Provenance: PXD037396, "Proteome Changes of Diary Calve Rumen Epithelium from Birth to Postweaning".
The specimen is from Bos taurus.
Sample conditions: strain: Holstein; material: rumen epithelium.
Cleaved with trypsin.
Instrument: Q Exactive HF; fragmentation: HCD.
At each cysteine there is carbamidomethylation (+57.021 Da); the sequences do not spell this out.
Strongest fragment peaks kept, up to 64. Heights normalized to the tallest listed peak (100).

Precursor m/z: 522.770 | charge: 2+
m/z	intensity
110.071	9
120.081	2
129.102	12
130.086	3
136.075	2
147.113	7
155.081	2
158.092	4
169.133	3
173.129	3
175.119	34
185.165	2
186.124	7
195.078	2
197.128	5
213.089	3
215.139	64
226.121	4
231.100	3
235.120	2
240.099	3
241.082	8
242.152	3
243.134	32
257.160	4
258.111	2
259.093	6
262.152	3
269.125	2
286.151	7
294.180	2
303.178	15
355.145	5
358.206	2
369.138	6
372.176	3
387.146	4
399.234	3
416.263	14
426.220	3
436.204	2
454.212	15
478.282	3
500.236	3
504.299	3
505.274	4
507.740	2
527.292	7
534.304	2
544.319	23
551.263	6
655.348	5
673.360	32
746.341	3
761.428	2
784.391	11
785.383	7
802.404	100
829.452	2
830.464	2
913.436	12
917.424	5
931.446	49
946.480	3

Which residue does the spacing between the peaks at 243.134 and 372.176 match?
The gap amounts to 129.042; the matching residue is glutamate (E) at residue mass 129.043.

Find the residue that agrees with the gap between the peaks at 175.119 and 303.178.
The peaks are 128.059 apart, matching glutamine (Q) with residue mass 128.059.

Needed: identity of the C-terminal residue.
R (arginine).

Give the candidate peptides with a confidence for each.
LEEEQLQR
Reliability: very strong

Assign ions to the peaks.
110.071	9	unknown
120.081	2	unknown
129.102	12	unknown
130.086	3	unknown
136.075	2	unknown
147.113	7	unknown
155.081	2	unknown
158.092	4	y1-17
169.133	3	unknown
173.129	3	unknown
175.119	34	y1
185.165	2	unknown
186.124	7	unknown
195.078	2	unknown
197.128	5	unknown
213.089	3	unknown
215.139	64	a2
226.121	4	unknown
231.100	3	unknown
235.120	2	unknown
240.099	3	unknown
241.082	8	int(EE-18)
242.152	3	int(QL)
243.134	32	b2
257.160	4	unknown
258.111	2	unknown
259.093	6	int(EE)
262.152	3	unknown
269.125	2	unknown
286.151	7	y2-17
294.180	2	unknown
303.178	15	y2
355.145	5	unknown
358.206	2	unknown
369.138	6	unknown
372.176	3	b3
387.146	4	unknown
399.234	3	y3-17
416.263	14	y3
426.220	3	unknown
436.204	2	unknown
454.212	15	unknown
478.282	3	unknown
500.236	3	int(EEQL)
504.299	3	unknown
505.274	4	unknown
507.740	2	unknown
527.292	7	y4-17
534.304	2	unknown
544.319	23	y4
551.263	6	unknown
655.348	5	y5-18
673.360	32	y5
746.341	3	unknown
761.428	2	unknown
784.391	11	y6-18
785.383	7	y6-17
802.404	100	y6
829.452	2	unknown
830.464	2	unknown
913.436	12	y7-18
917.424	5	unknown
931.446	49	y7
946.480	3	unknown

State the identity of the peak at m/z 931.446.
Assignment for m/z 931.446: y7, i.e. the last 7 residues (EEEQLQR), charge 1+.

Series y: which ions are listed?
y1, y2, y3, y4, y5, y6 and y7.

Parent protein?
Trichohyalin (TCHH, A0A3Q1LZM5), residues 337 to 344.

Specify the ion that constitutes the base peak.
You are looking at y6 at m/z 802.404, which corresponds to the last 6 residues (EEQLQR), charge 1+.